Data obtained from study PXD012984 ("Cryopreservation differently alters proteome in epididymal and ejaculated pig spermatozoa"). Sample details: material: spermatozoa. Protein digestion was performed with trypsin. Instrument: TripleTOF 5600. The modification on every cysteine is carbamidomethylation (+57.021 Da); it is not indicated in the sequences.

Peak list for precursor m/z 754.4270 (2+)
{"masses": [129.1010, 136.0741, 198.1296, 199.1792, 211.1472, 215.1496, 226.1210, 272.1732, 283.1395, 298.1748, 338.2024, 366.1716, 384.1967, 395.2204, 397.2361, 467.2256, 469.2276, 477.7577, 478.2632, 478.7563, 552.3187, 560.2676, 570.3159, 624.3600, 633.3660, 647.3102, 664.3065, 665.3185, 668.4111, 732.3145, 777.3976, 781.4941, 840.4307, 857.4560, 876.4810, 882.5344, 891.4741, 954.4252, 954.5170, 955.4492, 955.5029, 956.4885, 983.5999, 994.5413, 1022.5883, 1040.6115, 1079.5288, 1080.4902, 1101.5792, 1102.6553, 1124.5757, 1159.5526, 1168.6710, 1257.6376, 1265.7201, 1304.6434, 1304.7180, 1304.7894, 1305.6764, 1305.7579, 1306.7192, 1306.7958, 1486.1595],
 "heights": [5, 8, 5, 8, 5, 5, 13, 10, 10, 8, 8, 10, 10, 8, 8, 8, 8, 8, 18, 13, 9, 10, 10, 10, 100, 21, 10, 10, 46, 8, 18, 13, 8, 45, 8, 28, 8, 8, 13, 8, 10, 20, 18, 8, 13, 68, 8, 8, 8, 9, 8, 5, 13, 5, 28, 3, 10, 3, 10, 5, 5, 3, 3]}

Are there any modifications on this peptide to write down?
No, there is none to report.

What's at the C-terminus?
Arginine, symbol R.

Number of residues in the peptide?
It has 14 residues.

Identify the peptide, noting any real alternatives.
ELPQGTTLPTVVPR (99%)

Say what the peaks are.
272.1732 y2
668.4111 y6
781.4941 y7
882.5344 y8
983.5999 y9
1040.6115 y10
1168.6710 y11
1265.7201 y12
633.3660 y12++
1022.5883 y10-H2O
624.3600 y12-H2O++
226.1210 int. PQ
283.1395 int. PQG
298.1748 int. PTV

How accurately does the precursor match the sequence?
The calculated m/z is 754.4276, so the error is -0.8 ppm.

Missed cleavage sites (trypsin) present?
It has none.

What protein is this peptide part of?
Uncharacterized protein (A0A5G2QJQ4), residues 509 to 522.